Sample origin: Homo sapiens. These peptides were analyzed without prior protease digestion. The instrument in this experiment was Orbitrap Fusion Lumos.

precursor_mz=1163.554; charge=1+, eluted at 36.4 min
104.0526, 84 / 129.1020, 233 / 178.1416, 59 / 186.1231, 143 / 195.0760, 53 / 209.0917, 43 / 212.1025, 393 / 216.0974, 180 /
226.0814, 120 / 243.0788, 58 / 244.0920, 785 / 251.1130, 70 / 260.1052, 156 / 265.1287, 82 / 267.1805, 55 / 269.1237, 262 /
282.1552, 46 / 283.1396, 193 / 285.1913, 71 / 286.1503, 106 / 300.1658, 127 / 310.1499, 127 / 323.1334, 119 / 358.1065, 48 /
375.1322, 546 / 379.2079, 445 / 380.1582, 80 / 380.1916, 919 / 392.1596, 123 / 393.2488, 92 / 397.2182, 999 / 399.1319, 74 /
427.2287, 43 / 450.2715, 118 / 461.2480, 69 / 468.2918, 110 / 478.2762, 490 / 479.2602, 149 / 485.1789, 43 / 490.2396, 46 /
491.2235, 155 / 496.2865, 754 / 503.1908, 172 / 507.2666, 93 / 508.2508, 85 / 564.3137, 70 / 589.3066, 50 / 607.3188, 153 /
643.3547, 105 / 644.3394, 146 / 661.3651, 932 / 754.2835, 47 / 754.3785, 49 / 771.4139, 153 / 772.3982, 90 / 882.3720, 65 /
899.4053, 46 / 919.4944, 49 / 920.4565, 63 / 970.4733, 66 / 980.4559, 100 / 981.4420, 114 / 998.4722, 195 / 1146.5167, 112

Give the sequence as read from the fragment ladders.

Precursor (1+) at m/z 1163.554: neutral mass 1162.547 Da.

y series (read from the C-terminus; start 19.018, water plus a proton):
y ion 393.2488: +374.2310 = an open gap
y ion 450.2715: +57.0227 = G
y ion 564.3137: +114.0422 = N
y ion 661.3651: +97.0514 = P
y ion 920.4565: +259.0914 = a gap (could be C + R, or M + Q, in either order)
Interval from the last y ion to the full peptide (MH+): 243.10 = a gap (could be D + Q, or E + N, or G + W, in either order)

b ions in order from the N-terminus, measured from a proton (1.007):
b2 244.0920: +243.0847 = a gap (could be D + Q, or E + N, or G + W, in either order)
b3 375.1322: +131.0402 = M
b4 503.1908: +128.0586 = Q
b ion 899.4053: +396.2145 = an open gap
b ion 998.4722: +99.0669 = V
End of the b ladder to MH+ - H2O: 147.07 = F

Across the two ladders, b 899.4053 to the complement of y 393.2488: 128.09 = K

So far the sequence reads (243.0847 Da)MQPNGKVF, with masses in place of the unread parts.

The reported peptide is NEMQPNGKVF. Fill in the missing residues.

Gap 243.0847 -> NE (243.086)
Calculated mass 1162.544 Da; observed 1162.547 Da.

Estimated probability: 99%
Matched peaks:
104.0526 imm(M)
216.0974 a2
244.0920 b2
269.1237 int PNG
285.1913 int GKV
300.1658 int NGK
375.1322 b3
393.2488 y3
397.2182 int PNGK
450.2715 y4
496.2865 int PNGKV
503.1908 b4
564.3137 y5
644.3394 y6-NH3
661.3651 y6
754.2835 b7-NH3
772.3982 y7-NH3
882.3720 b8-NH3
899.4053 b8
920.4565 y8
970.4733 a9
980.4559 b9-H2O
981.4420 b9-NH3
998.4722 b9
1146.5167 precursor-NH3